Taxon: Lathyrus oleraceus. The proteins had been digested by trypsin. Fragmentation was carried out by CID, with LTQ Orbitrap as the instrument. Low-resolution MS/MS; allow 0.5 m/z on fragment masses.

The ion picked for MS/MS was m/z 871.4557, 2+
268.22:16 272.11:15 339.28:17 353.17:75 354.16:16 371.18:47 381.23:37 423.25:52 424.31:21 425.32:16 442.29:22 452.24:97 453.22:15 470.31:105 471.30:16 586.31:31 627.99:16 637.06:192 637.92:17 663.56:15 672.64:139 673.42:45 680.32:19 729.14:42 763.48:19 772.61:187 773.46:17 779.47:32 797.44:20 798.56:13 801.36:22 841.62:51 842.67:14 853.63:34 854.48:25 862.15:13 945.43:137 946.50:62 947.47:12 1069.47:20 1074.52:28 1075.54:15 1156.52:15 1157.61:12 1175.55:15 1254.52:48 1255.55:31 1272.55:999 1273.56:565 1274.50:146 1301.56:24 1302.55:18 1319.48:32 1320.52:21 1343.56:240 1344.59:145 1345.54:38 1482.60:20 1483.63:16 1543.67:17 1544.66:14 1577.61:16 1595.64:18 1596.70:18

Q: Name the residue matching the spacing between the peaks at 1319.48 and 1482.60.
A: It works out to 163.12, which fits tyrosine (Y) (residue mass 163.06).

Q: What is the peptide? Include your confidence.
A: VVSIAPTEGSQSYYLK - very high, 99%

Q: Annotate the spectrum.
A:
371.18,a4
381.23,b4-H2O
423.25,y3
424.31,y3 isotope
442.29,a5
452.24,b5-H2O
453.22,b5-H2O isotope
470.31,b5
471.30,b5 isotope
586.31,y4
637.06,y11(2+)
672.64,y12(2+)
772.61,y14(2+)
779.47,b8-H2O
797.44,b8
798.56,b8 isotope
801.36,y6
945.43,y8
946.50,y8 isotope
1074.52,y9
1075.54,y9 isotope
1156.52,b12
1254.52,y11-H2O
1272.55,y11
1273.56,y11 isotope
1301.56,b13-H2O
1319.48,b13
1320.52,b13 isotope
1343.56,y12
1344.59,y12 isotope
1482.60,b14
1483.63,b14 isotope

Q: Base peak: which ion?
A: The peak at m/z 1272.55 is assigned to y11, which represents the last 11 residues (PTEGSQSYYLK), charge 1+.

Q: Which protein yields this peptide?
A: GH18 domain-containing protein (KIW84_014133, A0A9D5GYR2, Pisum sativum), residues 172 to 187.

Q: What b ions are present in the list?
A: b5, b8, b12, b13 and b14.